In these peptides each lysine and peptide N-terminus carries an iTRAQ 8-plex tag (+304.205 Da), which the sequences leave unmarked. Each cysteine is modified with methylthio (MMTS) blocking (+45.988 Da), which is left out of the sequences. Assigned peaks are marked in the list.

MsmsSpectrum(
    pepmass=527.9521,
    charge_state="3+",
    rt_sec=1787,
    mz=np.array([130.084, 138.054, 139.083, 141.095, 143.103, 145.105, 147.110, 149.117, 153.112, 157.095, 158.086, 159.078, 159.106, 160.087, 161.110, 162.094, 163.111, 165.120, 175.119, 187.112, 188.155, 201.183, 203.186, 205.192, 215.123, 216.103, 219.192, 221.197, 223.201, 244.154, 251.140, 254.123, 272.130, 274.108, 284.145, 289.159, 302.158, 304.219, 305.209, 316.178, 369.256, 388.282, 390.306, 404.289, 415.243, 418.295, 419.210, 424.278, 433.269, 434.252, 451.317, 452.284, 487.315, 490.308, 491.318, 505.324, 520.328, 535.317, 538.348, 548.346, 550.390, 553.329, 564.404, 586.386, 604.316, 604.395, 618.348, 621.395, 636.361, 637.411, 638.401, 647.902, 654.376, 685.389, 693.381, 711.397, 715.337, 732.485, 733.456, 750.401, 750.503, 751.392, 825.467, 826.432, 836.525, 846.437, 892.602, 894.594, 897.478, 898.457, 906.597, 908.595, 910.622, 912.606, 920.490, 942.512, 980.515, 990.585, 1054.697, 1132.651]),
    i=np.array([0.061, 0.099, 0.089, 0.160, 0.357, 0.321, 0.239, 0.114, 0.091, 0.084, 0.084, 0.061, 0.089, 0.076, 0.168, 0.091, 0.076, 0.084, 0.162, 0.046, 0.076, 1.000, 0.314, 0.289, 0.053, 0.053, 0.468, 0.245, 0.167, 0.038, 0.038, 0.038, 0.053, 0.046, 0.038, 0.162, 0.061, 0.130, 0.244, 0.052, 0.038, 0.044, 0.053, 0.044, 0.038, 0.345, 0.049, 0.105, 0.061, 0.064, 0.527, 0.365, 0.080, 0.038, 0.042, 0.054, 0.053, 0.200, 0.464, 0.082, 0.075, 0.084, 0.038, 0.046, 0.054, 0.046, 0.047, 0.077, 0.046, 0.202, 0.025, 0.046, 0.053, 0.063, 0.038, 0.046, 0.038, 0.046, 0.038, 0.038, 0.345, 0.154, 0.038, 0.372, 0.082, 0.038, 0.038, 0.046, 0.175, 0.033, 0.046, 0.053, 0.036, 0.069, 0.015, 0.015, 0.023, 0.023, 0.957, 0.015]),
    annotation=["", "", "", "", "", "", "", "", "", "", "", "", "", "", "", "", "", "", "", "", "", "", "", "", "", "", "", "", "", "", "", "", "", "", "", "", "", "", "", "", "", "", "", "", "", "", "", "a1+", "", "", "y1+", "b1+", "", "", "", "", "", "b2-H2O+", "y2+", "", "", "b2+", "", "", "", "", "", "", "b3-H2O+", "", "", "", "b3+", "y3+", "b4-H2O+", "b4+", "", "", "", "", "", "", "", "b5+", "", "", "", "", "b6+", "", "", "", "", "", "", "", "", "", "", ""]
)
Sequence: FTTGDAM[+15.9949]SK
Estimated confidence: firm
PTMs: oxidation on M7; Formula: C54[13C]14H112N16[15N]2O22S; Mass error: +0.9 ppm; Bond coverage: 8 of 8; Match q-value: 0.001; From protein: Coactosin-like protein (COTL1, Q14019); Residues: 64-72; Organism: Homo sapiens; Precursor neutral mass: 1580.834 Da; Order not fixed by the main ion series: none

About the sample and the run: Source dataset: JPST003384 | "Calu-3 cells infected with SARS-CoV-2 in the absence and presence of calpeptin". The sample material stems from Homo sapiens. Sample details: strain: Calu-3; material: cells. Protease: trypsin. For these measurements the instrument was TripleTOF 5600.